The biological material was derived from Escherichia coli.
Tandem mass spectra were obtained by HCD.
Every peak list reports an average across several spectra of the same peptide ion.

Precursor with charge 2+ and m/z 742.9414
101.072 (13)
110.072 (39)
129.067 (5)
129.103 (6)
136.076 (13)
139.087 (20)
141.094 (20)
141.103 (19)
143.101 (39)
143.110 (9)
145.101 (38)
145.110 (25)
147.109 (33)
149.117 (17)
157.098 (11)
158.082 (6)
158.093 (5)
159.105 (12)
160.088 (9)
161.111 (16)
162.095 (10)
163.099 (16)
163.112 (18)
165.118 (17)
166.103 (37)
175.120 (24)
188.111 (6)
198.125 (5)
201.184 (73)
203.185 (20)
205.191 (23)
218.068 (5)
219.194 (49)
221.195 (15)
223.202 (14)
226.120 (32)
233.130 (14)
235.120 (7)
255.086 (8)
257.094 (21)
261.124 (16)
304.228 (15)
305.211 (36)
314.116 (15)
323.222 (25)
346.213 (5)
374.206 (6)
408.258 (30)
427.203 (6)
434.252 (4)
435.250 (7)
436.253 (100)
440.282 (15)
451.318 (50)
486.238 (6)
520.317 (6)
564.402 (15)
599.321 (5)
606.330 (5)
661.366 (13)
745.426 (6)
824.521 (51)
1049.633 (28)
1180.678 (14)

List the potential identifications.
[iTRAQ8plex]-MPQPYIK[iTRAQ8plex]
Match confidence: 0.98

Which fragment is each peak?
imm Q 101.072
imm Y 136.076
whole tag 305.211
internal PYI 374.206
a1 408.258
b1 436.253
y1 451.318
internal PQPY 486.238
y2 564.402
internal PQPYI 599.321
b3 661.366
y4 824.521
y6 1049.633

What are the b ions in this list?
b1 and b3.

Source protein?
NADH-quinone oxidoreductase subunit G (nuoG, P33602), residues 835 to 841.

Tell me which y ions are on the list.
y1, y2, y4 and y6.

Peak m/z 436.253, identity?
The peak at m/z 436.253 is b1: the first residue (M), charge 1+.